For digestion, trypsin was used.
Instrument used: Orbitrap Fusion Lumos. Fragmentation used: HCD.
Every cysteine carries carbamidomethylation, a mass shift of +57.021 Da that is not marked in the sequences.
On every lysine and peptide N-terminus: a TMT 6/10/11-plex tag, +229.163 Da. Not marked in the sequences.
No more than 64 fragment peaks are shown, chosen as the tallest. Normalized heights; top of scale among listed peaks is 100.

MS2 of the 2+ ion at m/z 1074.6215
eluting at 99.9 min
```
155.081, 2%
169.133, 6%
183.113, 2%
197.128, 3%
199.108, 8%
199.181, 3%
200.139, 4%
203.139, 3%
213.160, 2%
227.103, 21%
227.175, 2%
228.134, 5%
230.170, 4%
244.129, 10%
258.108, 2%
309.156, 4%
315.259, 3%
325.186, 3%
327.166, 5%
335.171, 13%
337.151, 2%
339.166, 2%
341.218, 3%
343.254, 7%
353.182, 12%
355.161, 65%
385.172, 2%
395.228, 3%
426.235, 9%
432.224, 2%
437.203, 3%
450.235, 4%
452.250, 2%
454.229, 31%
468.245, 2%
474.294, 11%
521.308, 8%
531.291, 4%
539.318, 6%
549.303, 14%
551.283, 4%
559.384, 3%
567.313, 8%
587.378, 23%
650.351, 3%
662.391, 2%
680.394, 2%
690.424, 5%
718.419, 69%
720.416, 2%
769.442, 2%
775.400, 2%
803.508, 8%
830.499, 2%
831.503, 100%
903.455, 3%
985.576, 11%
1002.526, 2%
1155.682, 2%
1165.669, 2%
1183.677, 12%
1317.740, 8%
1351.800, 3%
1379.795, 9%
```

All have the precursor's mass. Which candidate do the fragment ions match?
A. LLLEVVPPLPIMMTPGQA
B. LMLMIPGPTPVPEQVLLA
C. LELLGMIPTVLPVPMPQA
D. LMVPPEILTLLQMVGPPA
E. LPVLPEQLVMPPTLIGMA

Selected: B, LMLMIPGPTPVPEQVLLA. Per candidate, the matched b and y ions number 1 for A, 11 for B, 1 for C, 2 for D and 1 for E.

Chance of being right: 99%
Ions assigned: 203.139: y2, 769.442: y7, 1317.740: y13, 343.254: b1, 474.294: b2, 587.378: b3, 718.419: b4, 831.503: b5, 985.576: b7, 1183.677: b9, 1379.795: b11, 1165.669: b9-H2O, 315.259: a1, 559.384: a3, 690.424: a4, 803.508: a5, 1155.682: a9, 1351.800: a11, 155.081: internal PG, 169.133: internal PV-CO, 197.128: internal PV, 199.108: internal PT, 199.181: internal LL-CO, 200.139: internal QV-CO, 213.160: internal VL, 227.103: internal PE, 227.175: internal LL, 228.134: internal QV, 258.108: internal EQ, 337.151: internal PEQ-H2O, 341.218: internal QVL, 353.182: internal PGPT, 355.161: internal PEQ, 395.228: internal PTPV, 450.235: internal PGPTP, 454.229: internal VPEQ, 549.303: internal PGPTPV, 551.283: internal PVPEQ, 567.313: internal PEQVL, 650.351: internal PVPEQV, 680.394: internal PEQVLL, 230.170: intact tag